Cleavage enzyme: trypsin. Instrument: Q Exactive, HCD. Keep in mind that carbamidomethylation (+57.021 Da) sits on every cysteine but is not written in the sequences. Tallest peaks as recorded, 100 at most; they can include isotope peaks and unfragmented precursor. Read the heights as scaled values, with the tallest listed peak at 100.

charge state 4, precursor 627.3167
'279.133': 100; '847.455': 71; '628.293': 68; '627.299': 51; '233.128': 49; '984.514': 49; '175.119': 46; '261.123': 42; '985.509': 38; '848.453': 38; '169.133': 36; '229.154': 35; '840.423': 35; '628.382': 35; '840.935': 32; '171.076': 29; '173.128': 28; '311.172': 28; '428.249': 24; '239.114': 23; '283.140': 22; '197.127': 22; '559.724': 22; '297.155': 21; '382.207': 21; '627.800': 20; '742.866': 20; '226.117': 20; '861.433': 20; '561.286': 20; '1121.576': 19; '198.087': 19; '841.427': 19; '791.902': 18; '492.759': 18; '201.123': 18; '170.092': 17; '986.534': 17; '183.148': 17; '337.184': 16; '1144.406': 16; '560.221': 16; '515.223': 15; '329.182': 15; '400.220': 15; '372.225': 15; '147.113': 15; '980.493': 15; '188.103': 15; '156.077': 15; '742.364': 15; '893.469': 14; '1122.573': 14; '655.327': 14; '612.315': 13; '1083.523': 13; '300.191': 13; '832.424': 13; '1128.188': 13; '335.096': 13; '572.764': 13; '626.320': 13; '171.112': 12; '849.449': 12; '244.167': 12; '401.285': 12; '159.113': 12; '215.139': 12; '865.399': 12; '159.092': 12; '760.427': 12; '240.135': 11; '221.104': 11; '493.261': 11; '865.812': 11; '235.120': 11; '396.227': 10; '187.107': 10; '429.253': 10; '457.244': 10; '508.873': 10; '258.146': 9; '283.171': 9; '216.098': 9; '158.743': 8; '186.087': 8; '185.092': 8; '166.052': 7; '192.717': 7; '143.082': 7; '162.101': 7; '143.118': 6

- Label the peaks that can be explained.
  175.119 [y1 +R]; 401.285 [y3 +LL]; 760.427 [y6 +ETE]; 847.455 [y7 +S]; 984.514 [y8 +H]; 492.759 [y8^2]; 1121.576 [y9 +H]; 561.286 [y9^2]; 742.364 [y12^2 +FNT]; 791.902 [y13^2 +V]; 840.423 [y14^2 +P]; 216.098 [b2 +QS]; 198.087 [b2-18]; 865.399 [b15-17^2]; 188.103 [a2]; 612.315 [internal-PYLTH]; 493.261 [y8^2 M+1]; 742.866 [y12^2 M+1]; 848.453 [y7 M+1]; 849.449 [y7 M+2]; 1122.573 [y9 M+1]

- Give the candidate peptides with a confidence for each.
  QSPYLTHPVFNTHHSETELLR
Match probability: 99%
Other possibilities: n/a

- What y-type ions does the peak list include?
  y1, y3, y6, y7, y8, y9, y12, y13 and y14.

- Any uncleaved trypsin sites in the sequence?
  None present.